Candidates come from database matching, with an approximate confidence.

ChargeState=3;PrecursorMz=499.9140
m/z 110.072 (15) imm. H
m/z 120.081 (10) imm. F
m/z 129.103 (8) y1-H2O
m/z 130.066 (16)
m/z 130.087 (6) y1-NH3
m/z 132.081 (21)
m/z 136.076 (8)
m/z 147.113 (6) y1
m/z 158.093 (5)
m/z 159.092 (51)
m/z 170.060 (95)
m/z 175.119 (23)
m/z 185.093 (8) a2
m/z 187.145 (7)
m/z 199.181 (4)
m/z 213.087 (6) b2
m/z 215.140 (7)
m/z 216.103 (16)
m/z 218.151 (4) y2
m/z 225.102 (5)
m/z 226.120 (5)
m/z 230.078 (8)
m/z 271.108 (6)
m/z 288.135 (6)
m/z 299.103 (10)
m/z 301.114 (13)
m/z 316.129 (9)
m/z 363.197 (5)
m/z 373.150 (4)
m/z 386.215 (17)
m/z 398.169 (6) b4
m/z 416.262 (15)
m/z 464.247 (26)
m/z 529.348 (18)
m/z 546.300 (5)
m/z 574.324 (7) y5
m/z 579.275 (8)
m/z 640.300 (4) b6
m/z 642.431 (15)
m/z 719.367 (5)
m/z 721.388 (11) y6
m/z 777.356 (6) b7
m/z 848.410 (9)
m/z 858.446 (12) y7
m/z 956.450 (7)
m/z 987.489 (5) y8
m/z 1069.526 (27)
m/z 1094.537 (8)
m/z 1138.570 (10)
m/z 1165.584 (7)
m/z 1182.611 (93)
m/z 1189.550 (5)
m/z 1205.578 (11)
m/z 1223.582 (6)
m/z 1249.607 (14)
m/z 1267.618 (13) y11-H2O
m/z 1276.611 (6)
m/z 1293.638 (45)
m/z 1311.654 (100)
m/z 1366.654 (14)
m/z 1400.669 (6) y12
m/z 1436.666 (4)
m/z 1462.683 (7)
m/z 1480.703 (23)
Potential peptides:
1) PDNAIEHFVEQAK (prob. 0.90)
Modified residues: none
Chemical formula: C66H100N18O22
Calculated monoisotopic mass: 1496.7260 Da
Mass error: -3.9 ppm
Cleavages seen: 9 of 12
Organism: Sordaria macrospora
Cleavage: one end was not made by the enzyme

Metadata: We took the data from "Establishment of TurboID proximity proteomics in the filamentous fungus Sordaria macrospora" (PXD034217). Sampled organism(s): Sordaria macrospora. The sample: material: mycelium; medium: Sordaria Westergaard's medium with 50 nM biotin and 40 mg/L arginine; time: 4 days growth; treatment: biotin boost 10 µM, 30 min; extract: biotin affinity purification (Strep-Tactin). The proteins underwent trypsin digestion. Note that the instrument was Q Exactive HF. Processing: isotope clusters collapsed and converted to charge 1; other peaks left as measured.